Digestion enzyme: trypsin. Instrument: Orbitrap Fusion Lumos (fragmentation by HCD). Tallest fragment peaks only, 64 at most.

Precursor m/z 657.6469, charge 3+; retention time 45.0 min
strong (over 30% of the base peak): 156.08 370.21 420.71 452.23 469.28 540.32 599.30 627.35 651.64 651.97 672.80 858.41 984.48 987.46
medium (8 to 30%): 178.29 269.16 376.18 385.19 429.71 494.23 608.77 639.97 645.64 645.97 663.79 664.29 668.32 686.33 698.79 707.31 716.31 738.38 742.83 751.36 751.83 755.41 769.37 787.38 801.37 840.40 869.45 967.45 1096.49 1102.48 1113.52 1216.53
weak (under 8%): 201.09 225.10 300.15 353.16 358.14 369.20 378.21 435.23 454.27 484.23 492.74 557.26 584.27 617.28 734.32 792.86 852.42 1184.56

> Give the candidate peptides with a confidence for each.
HSQVFSTAEDNQSAVTIH
Conf.: confident

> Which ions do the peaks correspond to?
y1 = 156.08, internal AE = 201.09, b2 = 225.10, y2 = 269.16, b5 2+ = 300.15, b3 = 353.16, internal DNQ = 358.14, y7-H2O 2+ = 369.20, y3 = 370.21, y7 2+ = 378.21, b7-H2O 2+ = 385.19, b8-H2O 2+ = 420.71, b8 2+ = 429.71, y8 2+ = 435.23, b4 = 452.23, y4 = 469.28, y9-NH3 2+ = 484.23, y9 2+ = 492.74, b9 2+ = 494.23, y5 = 540.32, y10 2+ = 557.26, y11-NH3 2+ = 584.27, b5 = 599.30, b11 2+ = 608.77, y6 = 627.35, precursor-H2O 3+ = 651.64, precursor-NH3 3+ = 651.97, b12-H2O 2+ = 663.79, b12-NH3 2+ = 664.29, b6-H2O = 668.32, b12 2+ = 672.80, b6 = 686.33, b13-H2O 2+ = 707.31, b13 2+ = 716.31, y7-NH3 = 738.38, b14-H2O 2+ = 742.83, y14-H2O 2+ = 751.36, b14 2+ = 751.83, y7 = 755.41, b7-H2O = 769.37, b7 = 787.38, b15-NH3 2+ = 792.86, b15 2+ = 801.37, b8-H2O = 840.40, y8-NH3 = 852.42, b8 = 858.41, y8 = 869.45, y9-NH3 = 967.45, y9 = 984.48, b9 = 987.46, y10-NH3 = 1096.49, b10 = 1102.48, y10 = 1113.52, y11 = 1184.56, b11 = 1216.53